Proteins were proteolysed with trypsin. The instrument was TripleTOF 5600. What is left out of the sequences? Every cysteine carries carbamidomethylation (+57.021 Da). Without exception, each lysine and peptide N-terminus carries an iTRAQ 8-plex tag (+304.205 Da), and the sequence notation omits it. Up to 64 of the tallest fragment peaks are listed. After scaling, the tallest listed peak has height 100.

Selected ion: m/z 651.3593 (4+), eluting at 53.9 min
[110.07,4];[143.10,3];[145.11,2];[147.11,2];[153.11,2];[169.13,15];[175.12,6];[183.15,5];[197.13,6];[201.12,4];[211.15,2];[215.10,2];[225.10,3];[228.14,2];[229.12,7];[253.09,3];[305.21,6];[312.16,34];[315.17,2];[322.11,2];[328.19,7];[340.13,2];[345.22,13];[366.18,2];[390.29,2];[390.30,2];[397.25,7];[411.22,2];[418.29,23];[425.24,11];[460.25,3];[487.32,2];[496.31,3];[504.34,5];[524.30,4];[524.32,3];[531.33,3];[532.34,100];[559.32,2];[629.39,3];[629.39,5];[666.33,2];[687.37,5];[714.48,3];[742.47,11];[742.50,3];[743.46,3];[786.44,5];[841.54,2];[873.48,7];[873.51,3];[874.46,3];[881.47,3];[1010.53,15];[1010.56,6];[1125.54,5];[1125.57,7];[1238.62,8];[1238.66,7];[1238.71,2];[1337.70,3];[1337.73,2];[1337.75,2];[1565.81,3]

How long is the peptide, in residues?
Length: 21 residues.

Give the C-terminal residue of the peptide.
Arginine (R)

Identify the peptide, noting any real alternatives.
INPLVPVDLVIDHSVQVDVAR (confidence 99%)

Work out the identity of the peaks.
  175.12 y1 +R
  345.22 y3 +VA
  460.25 y4 +D
  559.32 y5 +V
  687.37 y6 +Q
  786.44 y7 +V
  873.48 y8 +S
  1010.53 y9 +H
  1125.57 y10 +D
  1238.66 y11 +I
  1337.73 y12 +V
  1565.81 y14 +DL
  881.47 y16^2+ +PV
  418.29 b1 +I
  532.34 b2 +N
  629.39 b3 +P
  742.47 b4 +L
  841.54 b5 +V
  390.30 a1
  504.34 a2
  714.48 a4
  169.13 internal-VP-CO
  197.13 internal-VP
  215.10 internal-VD
  225.10 internal-HS
  253.09 internal-DH
  312.16 internal-PVD
  315.17 internal-SVQ
  328.19 internal-VDL
  411.22 internal-VPVD
  425.24 internal-PVDL
  524.30 internal-PVDLV
  110.07 imm H
  305.21 intact tag

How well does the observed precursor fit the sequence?
The m/z should be 651.3772 in theory, so the error is -27.5 ppm.

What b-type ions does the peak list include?
b1, b2, b3, b4 and b5.

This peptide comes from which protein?
Aconitate hydratase (Ahy_A03g015651, A0A445E1C3), residues 206 to 226; the same sequence is also encoded elsewhere (other genes: 2).